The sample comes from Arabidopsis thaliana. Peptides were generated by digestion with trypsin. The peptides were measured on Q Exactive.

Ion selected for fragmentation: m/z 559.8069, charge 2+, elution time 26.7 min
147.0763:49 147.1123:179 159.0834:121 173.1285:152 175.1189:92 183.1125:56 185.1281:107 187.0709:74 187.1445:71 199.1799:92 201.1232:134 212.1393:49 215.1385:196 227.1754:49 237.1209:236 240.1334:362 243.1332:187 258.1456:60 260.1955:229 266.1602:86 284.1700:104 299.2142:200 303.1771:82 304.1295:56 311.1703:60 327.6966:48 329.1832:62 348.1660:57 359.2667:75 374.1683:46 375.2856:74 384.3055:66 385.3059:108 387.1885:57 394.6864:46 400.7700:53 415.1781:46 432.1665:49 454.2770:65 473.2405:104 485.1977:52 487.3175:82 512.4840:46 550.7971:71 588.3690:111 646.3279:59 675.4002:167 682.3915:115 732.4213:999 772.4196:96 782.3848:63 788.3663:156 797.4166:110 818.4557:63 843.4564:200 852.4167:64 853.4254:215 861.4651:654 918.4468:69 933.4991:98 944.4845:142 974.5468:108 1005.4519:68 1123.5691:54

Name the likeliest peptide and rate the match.
GSLEGSTGAVLK
Match probability: 0.99

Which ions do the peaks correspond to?
147.1123  y1
173.1285  SL-28 internal
183.1125  SL-18 internal
187.0709  EG internal
201.1232  SL internal
215.1385  LE-28 internal
240.1334  b3-18
243.1332  LE internal
258.1456  b3
260.1955  y2
329.1832  TGAV internal
359.2667  y3
387.1885  b4
487.3175  y5
550.7971  p-18^2
588.3690  y6
675.4002  y7
732.4213  y8
843.4564  y9-18
861.4651  y9
974.5468  y10